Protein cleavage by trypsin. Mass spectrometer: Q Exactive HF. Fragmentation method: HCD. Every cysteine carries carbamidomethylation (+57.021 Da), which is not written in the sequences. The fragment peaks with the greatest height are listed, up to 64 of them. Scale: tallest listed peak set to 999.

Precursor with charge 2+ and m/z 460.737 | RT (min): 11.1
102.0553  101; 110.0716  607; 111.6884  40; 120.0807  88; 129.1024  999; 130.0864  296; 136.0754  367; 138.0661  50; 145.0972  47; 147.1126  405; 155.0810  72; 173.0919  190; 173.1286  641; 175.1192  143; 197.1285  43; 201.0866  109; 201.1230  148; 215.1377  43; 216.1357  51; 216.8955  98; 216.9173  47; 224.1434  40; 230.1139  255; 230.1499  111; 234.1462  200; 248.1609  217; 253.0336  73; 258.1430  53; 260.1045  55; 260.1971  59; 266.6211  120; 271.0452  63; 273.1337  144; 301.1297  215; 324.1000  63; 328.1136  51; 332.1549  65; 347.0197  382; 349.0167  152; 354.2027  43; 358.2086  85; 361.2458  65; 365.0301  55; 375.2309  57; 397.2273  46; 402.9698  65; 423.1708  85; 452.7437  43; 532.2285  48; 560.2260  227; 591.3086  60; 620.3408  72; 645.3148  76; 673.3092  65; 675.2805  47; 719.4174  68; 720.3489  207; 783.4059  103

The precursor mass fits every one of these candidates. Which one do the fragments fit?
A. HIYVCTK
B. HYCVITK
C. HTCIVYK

B, sequence HYCVITK. b and y ions matched in the spectrum: 4 for A, 8 for B and 2 for C.

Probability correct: 98%
Peak assignments: imm. H 110.0716 | y1-H2O 129.1024 | y1-NH3 130.0864 | imm. Y 136.0754 | y1 147.1126 | y2-H2O 230.1499 | y2 248.1609 | a2 273.1337 | b2 301.1297 | y3 361.2458 | internal YCV 423.1708 | b4 560.2260 | y5 620.3408 | a5 645.3148 | b5 673.3092 | y6 783.4059